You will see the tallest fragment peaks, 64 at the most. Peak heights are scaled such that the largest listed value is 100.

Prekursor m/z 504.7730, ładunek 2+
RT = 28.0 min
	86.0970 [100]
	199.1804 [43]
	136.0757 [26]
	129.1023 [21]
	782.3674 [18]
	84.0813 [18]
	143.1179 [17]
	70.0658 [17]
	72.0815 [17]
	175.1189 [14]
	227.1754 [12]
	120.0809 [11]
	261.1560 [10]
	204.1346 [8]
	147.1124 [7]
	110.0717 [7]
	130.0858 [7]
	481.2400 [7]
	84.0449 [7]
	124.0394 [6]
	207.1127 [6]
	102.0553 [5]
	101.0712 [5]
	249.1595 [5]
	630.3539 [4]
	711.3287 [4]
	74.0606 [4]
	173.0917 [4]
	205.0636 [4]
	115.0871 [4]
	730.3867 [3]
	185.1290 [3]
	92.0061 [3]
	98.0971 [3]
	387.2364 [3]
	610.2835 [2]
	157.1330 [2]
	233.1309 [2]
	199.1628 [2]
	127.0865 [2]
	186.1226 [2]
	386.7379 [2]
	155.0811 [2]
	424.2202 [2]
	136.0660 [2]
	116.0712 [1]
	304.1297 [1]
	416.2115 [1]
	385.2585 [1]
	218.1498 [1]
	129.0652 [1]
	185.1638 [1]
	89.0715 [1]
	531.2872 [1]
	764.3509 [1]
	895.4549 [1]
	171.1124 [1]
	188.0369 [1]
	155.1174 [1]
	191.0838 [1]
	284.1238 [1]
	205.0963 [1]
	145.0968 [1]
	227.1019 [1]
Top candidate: LIATEGYGGK
Conf.: near certain, 99%
Modifications: none | Molecular formula: C45H73N11O15 | Calculated monoisotopic mass: 1007.5288 Da | Observed mass: 1007.531 Da
What each peak is: Imm-T 74.0606, Imm-E-H2O 84.0449, Imm-K-NH3 84.0813, Imm-L/I 86.0970, Imm-E 102.0553, y1-H2O 129.1023, y1-NH3 130.0858, Imm-Y 136.0757, internal-AT-CO 145.0968, y1 147.1124, internal-AT-H2O 155.0811, internal-IA-CO 157.1330, internal-AT 173.0917, internal-IA 185.1290, y2-H2O 186.1226, a2 199.1804, y2 204.1346, b2 227.1754, y3 261.1560, y4 424.2202, y5 481.2400, y6 610.2835, y7 711.3287, y8-H2O 764.3509, y8 782.3674, y9 895.4549

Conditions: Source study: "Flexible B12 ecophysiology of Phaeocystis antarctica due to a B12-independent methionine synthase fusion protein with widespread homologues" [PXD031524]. Source species: Phaeocystis antarctica. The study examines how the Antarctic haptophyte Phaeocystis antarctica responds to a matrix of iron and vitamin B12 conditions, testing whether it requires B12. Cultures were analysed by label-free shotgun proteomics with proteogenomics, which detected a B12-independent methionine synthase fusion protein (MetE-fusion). The proteins had been digested by trypsin. Measured on Q Exactive.